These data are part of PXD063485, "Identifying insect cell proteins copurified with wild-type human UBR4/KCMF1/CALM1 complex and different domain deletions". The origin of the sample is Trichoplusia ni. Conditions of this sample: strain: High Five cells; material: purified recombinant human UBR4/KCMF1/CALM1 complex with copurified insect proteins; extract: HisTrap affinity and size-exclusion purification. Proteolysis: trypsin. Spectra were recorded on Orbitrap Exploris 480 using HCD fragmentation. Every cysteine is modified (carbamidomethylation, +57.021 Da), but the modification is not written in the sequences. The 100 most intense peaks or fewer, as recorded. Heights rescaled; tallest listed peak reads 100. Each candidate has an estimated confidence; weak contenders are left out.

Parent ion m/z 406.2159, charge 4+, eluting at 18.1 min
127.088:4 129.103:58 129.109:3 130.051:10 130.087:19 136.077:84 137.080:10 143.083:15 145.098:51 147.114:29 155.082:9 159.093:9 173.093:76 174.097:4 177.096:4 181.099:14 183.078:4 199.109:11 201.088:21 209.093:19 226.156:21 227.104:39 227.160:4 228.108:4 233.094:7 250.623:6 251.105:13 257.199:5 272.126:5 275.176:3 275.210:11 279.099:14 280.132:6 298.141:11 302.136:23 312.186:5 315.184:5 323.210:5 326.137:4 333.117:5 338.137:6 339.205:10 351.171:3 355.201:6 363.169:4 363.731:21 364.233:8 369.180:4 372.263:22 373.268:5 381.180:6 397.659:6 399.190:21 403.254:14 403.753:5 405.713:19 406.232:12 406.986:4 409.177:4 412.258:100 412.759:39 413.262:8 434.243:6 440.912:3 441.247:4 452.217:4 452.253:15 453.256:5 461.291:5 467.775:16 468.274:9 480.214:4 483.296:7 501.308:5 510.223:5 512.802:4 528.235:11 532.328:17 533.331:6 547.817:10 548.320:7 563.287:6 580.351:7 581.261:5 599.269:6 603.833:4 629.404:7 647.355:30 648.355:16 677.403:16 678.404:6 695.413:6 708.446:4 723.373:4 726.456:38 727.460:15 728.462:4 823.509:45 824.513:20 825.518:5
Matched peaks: 129.103: y1-H2O, 130.087: y1-NH3, 143.083: internal AA, 145.098: a2, 147.114: y1, 155.082: b2-H2O, 173.093: b2, 174.097: b2+i, 183.078: internal AE-H2O, 199.109: internal EP-CO, 201.088: internal AE, 209.093: internal EP-H2O, 226.156: internal PK, 227.104: internal EP, 227.160: internal PK+i, 228.108: internal EP+i, 257.199: y2-H2O, 272.126: internal EAA, 275.176: y7(3+), 275.210: y2, 280.132: internal AEP-H2O, 298.141: internal AEP, 302.136: b3, 323.210: internal PPK, 355.201: internal PKE, 363.731: y6(2+), 364.233: y6(2+)+i, 369.180: internal PEAA, 372.263: y3, 373.268: y3+i, 381.180: b4-H2O, 399.190: b4, 403.254: y7-H2O(2+), 403.753: y7-H2O(2+)+i, 412.258: y7(2+), 412.759: y7(2+)+i, 413.262: y7(2+)+2i, 440.912: y12(3+), 441.247: y12(3+)+i, 452.253: internal EPPK, 453.256: internal EPPK+i, 467.775: y8-H2O(2+), 468.274: y8-H2O(2+)+i, 483.296: y4-H2O, 501.308: y4, 510.223: b5-H2O, 528.235: b5, 547.817: y10(2+), 548.320: y10(2+)+i, 580.351: internal PKEPK, 581.261: b6-H2O, 599.269: b6, 603.833: y11-NH3(2+), 629.404: y5, 677.403: internal PPKEPK, 678.404: internal PPKEPK+i, 708.446: y6-H2O, 726.456: y6, 727.460: y6+i, 728.462: y6+2i, 823.509: y7, 824.513: y7+i, 825.518: y7+2i
Top candidate: TAEPEAAEPPKEPKK [99%]
Chemical formula: C71H116N18O25
Theoretical neutral mass: 1620.8359 Da
Precursor error: -0.9 ppm
Bonds covered: 12 of 14
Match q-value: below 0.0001
Protein: Lon protease homolog, mitochondrial (LOC113493795, A0A7E5VH18)
Residues: 254-268
Species: Trichoplusia ni
Order not shown by the fragments: T1-A2, A7-E8